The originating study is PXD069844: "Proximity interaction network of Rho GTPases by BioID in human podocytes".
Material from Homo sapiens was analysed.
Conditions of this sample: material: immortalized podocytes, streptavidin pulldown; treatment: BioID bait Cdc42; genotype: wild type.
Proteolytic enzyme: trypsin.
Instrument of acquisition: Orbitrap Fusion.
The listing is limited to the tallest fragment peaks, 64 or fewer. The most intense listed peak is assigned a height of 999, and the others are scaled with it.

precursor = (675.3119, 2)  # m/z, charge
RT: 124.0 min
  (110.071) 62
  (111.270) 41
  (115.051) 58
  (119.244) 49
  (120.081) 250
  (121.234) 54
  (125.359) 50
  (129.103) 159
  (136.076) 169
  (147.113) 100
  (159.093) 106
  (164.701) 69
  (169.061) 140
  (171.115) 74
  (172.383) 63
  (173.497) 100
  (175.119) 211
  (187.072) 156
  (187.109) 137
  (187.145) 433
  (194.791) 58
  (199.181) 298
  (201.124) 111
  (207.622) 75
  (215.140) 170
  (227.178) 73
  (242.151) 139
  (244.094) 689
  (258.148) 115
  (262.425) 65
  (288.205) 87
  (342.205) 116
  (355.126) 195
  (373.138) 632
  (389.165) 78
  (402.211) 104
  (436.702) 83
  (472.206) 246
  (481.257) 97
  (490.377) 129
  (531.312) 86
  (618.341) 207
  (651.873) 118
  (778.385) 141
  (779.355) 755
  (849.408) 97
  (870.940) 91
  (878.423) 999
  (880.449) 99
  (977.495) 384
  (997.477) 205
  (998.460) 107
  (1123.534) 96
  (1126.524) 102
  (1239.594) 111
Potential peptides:
* [+42.0106]-SGGEVVC[+58.0055]SGWLR, almost certain, 99%
Modified residues: acetylation on the N-terminus and carboxymethylation on C7 | Error: +0.8 ppm | Taxon: Homo sapiens | Precursor neutral mass: 1348.609 Da | Residues whose order the peaks leave open: S1-G2, G9-W10
Peak identities: y7 878.423, y6 779.355, b3 244.094, b4 373.138, y8 977.495, b5 472.206, y1 175.119, y5 618.341, b4-H2O 355.126, b2 187.072, b2-H2O 169.061, W immonium 159.093, y2 288.205, y4 531.312, internal-GG 115.051